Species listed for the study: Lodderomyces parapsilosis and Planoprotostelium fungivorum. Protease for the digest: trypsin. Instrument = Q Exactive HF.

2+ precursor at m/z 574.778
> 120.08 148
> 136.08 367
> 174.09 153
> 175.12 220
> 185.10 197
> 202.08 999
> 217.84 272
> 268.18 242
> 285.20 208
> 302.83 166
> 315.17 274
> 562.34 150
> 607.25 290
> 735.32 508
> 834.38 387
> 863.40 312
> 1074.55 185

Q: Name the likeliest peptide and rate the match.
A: SNIVQGC[Carbamidomethyl]QSR (confident)

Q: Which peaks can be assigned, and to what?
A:
ion	m/z
a2	174.09
y1	175.12
b2	202.08
b3	315.17
y5	607.25
y6	735.32
y7	834.38

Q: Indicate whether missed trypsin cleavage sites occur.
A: No.